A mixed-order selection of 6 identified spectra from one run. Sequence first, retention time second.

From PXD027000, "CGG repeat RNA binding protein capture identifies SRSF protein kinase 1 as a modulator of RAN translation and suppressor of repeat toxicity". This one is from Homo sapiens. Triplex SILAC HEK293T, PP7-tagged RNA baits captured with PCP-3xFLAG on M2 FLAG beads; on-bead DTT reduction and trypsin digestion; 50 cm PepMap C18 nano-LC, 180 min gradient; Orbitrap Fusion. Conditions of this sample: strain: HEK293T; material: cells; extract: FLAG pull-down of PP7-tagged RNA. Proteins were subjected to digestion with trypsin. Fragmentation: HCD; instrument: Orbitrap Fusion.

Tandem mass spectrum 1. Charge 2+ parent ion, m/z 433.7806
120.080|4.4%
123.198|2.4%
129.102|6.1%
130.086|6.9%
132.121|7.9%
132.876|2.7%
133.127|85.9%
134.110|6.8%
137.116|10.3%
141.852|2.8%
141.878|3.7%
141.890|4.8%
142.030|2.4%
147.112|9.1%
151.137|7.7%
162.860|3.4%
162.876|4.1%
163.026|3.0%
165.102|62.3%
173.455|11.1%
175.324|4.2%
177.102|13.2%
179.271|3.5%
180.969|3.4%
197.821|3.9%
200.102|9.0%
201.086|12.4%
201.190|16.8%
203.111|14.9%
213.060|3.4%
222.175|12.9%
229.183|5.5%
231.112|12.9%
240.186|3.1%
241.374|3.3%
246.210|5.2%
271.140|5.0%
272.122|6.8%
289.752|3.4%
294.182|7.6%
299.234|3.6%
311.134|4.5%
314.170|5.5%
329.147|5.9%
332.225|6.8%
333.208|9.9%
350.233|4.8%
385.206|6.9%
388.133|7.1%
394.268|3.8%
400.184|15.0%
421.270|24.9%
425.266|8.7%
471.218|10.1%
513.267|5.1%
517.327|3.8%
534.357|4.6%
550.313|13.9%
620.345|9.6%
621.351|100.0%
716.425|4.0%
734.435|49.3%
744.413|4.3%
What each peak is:
* 151.137 = y1 +K[+4.0251]
* 222.175 = y2 +A
* 350.233 = y3 +Q
* 421.270 = y4 +A
* 550.313 = y5 +E
* 621.351 = y6 +A
* 734.435 = y7 +I
* 246.210 = b2 +K[+4.0251]I
* 517.327 = b5 +AEA
* 716.425 = b7 +QA
* 133.127 = y1-H2O
* 134.110 = y1-NH3
* 332.225 = y3-H2O
* 333.208 = y3-NH3
* 229.183 = b2-NH3
* 299.234 = b3-H2O
* 425.266 = p-NH3 2+
* 271.140 = int(AQA)
* 272.122 = int(AEA)
* 311.134 = int(EAQ-H2O)
* 314.170 = int(IAE)
* 329.147 = int(EAQ)
* 385.206 = int(IAEA)
* 400.184 = int(AEAQ)
Best candidate: K[+4.0251]IAEAQAK[+4.0251]
Confidence: near certain
Lower-ranked matches: none
RT: 24.7 min

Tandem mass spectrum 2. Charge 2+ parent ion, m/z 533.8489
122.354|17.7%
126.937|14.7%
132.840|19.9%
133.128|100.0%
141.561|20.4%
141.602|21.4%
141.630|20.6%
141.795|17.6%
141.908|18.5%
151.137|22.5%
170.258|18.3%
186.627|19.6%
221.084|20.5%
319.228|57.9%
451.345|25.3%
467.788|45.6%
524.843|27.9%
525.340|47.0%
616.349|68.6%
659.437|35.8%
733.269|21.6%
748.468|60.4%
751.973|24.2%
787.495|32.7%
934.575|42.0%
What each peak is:
* 151.137 = y1 +K[+4.0251]
* 319.228 = y3 +PA
* 451.345 = y4 +K[+4.0251]
* 659.437 = y6 +AH
* 787.495 = y7 +Q
* 934.575 = y8 +F
* 467.788 = y8 2+
* 616.349 = b5
* 748.468 = b6 +K[+4.0251]
* 133.128 = y1-H2O
* 524.843 = p-H2O 2+
* 525.340 = p-NH3 2+
Best candidate: K[+4.0251]FQAHK[+4.0251]PAK[+4.0251]
Confidence: near certain
Lower-ranked matches: none
RT: 24.9 min

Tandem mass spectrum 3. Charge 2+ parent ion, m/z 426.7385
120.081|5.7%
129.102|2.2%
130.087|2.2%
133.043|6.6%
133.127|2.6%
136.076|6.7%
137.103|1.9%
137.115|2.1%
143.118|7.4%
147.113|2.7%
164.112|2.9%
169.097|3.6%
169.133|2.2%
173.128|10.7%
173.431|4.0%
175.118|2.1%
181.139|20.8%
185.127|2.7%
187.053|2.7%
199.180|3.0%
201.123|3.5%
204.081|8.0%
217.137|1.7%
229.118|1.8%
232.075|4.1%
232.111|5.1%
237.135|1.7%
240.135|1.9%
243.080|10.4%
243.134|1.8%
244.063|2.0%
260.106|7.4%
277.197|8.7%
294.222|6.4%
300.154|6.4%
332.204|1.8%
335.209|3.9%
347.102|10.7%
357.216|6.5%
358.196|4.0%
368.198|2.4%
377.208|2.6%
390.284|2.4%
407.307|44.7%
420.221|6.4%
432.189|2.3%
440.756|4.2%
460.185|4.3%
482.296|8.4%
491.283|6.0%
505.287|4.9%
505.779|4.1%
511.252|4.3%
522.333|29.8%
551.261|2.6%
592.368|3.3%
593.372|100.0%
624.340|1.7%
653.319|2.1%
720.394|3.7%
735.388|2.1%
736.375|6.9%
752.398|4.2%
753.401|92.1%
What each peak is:
* 181.139 = y1 +R[+6.0201]
* 294.222 = y2 +I
* 407.307 = y3 +L
* 522.333 = y4 +D
* 593.372 = y5 +A
* 753.401 = y6 +C[+57.0215]
* 377.208 = y6 2+
* 260.106 = b2 +VC[+57.0215]
* 164.112 = y1-NH3
* 277.197 = y2-NH3
* 390.284 = y3-NH3
* 735.388 = y6-H2O
* 736.375 = y6-NH3
* 368.198 = y6-H2O 2+
* 232.111 = a2
* 201.123 = int(DL-CO)
* 204.081 = int(C[+57.0215]A-CO)
* 229.118 = int(DL)
* 232.075 = int(C[+57.0215]A)
* 300.154 = int(ADL)
* 347.102 = int(C[+57.0215]AD)
* 460.185 = int(C[+57.0215]ADL)
* 133.043 = immonium C(cam)
Best candidate: VC[+57.0215]ADLIR[+6.0201]
Confidence: near certain
Lower-ranked matches: none
RT: 61.4 min

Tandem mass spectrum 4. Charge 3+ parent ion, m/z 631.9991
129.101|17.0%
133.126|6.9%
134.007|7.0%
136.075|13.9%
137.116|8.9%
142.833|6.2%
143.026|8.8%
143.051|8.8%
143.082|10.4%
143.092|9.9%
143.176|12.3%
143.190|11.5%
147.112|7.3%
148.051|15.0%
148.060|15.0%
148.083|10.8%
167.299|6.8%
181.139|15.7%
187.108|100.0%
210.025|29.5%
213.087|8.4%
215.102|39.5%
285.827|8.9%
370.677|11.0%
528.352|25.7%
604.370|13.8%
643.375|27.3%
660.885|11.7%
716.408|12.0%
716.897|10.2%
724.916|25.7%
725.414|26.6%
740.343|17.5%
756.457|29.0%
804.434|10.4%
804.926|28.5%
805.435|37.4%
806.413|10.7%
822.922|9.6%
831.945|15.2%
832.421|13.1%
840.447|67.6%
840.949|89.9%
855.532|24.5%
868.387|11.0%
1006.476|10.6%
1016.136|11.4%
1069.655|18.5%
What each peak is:
* 181.139 = y1 +R[+6.0201]
* 528.352 = y4 +SQK[+4.0251]
* 643.375 = y5 +D
* 756.457 = y6 +L
* 855.532 = y7 +V
* 1069.655 = y9 +TL
* 660.885 = y11 2+ +NH
* 724.916 = y13 2+ +GA
* 804.926 = y14 2+ +C[+57.0215]
* 840.447 = y15 2+ +A
* 215.102 = b2 +DV
* 716.408 = y13-NH3 2+
* 831.945 = y15-NH3 2+
* 187.108 = a2
* 725.414 = y13 2+ M+1
* 840.949 = y15 2+ M+1
Best candidate: DVAC[+57.0215]GANHTLVLDSQK[+4.0251]R[+6.0201]
Confidence: near certain
Lower-ranked matches: none
RT: 57.4 min

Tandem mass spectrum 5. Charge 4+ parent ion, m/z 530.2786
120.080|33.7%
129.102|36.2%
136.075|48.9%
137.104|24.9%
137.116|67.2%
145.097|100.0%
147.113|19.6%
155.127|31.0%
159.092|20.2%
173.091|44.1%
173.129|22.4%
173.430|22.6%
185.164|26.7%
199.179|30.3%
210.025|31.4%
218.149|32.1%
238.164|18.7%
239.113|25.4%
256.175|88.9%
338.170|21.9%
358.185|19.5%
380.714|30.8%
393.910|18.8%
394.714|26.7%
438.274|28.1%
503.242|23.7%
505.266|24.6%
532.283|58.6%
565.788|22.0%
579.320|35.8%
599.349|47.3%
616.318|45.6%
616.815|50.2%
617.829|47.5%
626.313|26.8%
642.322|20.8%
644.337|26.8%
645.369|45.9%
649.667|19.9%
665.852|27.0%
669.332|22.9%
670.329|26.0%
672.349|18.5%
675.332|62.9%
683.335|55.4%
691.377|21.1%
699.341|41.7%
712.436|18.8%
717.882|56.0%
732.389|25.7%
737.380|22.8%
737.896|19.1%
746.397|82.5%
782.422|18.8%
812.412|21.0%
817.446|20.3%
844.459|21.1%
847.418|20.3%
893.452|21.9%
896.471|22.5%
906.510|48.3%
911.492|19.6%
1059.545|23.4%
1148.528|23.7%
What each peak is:
* 155.127 = y1 +K[+8.0142]
* 256.175 = y2 +T
* 532.283 = y4 +FE
* 645.369 = y5 +L
* 782.422 = y6 +H
* 896.471 = y7 +N
* 1059.545 = y8 +Y
* 565.788 = y9 2+ +A
* 616.318 = y10 2+ +T
* 665.852 = y11 2+ +V
* 173.091 = b2 +TA
* 675.332 = b6
* 338.170 = b6 2+
* 394.714 = b7 2+ +L
* 737.380 = b13 2+
* 137.116 = y1-H2O
* 238.164 = y2-H2O
* 145.097 = a2
* 120.080 = immonium F
* 136.075 = immonium Y
* 616.815 = y10 2+ M+1
Best candidate: TANK[+8.0142]DHLVTAYNHLFETK[+8.0142]
Confidence: near certain
Lower-ranked matches: none
RT: 75.9 min

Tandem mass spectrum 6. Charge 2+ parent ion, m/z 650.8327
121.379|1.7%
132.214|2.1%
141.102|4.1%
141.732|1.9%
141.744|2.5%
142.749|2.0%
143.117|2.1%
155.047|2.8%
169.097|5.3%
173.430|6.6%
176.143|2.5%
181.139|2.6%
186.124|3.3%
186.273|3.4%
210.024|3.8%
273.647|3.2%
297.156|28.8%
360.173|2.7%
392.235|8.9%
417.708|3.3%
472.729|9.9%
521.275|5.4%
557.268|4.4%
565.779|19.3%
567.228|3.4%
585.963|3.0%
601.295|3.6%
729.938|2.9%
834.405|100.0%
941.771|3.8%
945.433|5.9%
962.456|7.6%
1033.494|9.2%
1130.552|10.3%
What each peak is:
* 181.139 = y1 +R[+6.0201]
* 392.235 = y4 +GPG
* 521.275 = y5 +E
* 834.405 = y8 +PSE
* 417.708 = y8 2+
* 962.456 = y9 +Q
* 1033.494 = y10 +A
* 1130.552 = y11 +P
* 565.779 = y11 2+
* 601.295 = y12 2+ +A
* 360.173 = y7-H2O 2+
* 945.433 = y9-NH3
* 472.729 = y9-H2O 2+
* 557.268 = y11-NH3 2+
* 143.117 = a2
* 141.102 = int(AP-CO)
* 169.097 = int(AP)
* 297.156 = int(PAQ)
Best candidate: VAPAQPSEEGPGR[+6.0201]
Confidence: near certain
Lower-ranked matches: none
RT: 42.2 min